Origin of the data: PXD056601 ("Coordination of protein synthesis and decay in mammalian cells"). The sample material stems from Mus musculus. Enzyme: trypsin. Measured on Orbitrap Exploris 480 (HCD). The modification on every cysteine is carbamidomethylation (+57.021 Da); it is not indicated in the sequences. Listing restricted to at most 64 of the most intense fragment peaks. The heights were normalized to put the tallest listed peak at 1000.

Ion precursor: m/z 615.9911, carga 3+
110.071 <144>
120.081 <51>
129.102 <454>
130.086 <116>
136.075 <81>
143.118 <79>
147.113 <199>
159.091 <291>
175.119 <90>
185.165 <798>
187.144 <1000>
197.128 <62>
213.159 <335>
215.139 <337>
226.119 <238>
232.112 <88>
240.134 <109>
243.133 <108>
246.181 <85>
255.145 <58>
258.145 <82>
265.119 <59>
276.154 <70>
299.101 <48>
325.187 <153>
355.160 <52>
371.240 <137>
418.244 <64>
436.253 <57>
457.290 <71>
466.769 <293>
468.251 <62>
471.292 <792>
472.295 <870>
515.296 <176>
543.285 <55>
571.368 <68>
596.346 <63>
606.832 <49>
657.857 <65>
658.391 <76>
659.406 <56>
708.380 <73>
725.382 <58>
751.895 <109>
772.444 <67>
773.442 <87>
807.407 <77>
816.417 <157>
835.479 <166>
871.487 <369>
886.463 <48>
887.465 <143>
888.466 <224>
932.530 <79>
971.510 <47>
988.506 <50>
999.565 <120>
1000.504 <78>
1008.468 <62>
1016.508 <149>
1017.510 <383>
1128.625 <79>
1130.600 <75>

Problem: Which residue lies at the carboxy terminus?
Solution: Residue: lysine (K).

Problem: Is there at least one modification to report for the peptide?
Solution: No reportable modification.

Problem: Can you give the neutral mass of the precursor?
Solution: Taking the proton mass 1.00728 off the m/z and then multiplying by 3 gives 1844.951 Da.

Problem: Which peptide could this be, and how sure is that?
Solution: TLESTWEKPQELKEK
Match confidence: 99%

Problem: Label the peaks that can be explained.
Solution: 129.102 = y1-H2O | 130.086 = y1-NH3 | 147.113 = y1 | 159.091 = immonium W | 187.144 = a2 | 197.128 = b2-H2O | 215.139 = b2 | 258.145 = y2-H2O | 276.154 = y2 | 355.160 = int(PQE) | 657.857 = y10^2+ | 708.380 = y11^2+ | 725.382 = int(PQELKE) | 751.895 = y12^2+ | 807.407 = y13-H2O^2+ | 816.417 = y13^2+ | 871.487 = y7 | 1128.625 = y9

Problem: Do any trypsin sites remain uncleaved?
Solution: The sequence shows 1: after K13.

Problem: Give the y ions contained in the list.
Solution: y1, y2, y7, y9, y10, y11, y12 and y13.

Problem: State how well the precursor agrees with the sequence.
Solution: The m/z should be 615.9913 in theory, so the error is -0.3 ppm.

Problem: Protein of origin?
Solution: Transcription elongation regulator 1 (Tcerg1, Q8CGF7), residues 454 to 468.